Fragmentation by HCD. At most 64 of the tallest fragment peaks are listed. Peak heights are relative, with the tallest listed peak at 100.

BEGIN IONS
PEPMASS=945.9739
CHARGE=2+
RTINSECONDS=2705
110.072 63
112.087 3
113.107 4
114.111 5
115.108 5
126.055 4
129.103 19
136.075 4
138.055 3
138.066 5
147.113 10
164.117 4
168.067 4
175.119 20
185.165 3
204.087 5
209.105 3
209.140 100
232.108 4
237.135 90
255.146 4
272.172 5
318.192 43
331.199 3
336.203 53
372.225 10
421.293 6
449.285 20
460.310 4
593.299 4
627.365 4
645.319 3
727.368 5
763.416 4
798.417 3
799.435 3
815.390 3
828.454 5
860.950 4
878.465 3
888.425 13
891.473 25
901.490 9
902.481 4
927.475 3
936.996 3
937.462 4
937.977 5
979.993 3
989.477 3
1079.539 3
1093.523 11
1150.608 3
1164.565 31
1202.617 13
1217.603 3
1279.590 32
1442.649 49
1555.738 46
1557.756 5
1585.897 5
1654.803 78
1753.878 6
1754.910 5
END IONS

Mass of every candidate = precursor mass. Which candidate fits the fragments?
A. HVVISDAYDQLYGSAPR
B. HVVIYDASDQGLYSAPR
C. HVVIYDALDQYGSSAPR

B, sequence HVVIYDASDQGLYSAPR. In terms of matched b and y ions, the counts are 11 for A, 17 for B and 14 for C.

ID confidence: 0.99
Labelled peaks: 175.119 (y1); 272.172 (y2); 593.299 (y5); 763.416 (y7); 891.473 (y8); 1093.523 (y10); 1164.565 (y11); 1279.590 (y12); 1442.649 (y13); 1555.738 (y14); 1654.803 (y15); 1753.878 (y16); 237.135 (b2); 336.203 (b3); 449.285 (b4); 727.368 (b6); 798.417 (b7); 255.146 (y2-NH3); 989.477 (y9-NH3); 318.192 (b3-H2O); 209.140 (a2); 421.293 (a4); 937.462 (precursor-NH3^2); 110.072 (immonium H); 112.087 (immonium R-NH3); 136.075 (immonium Y)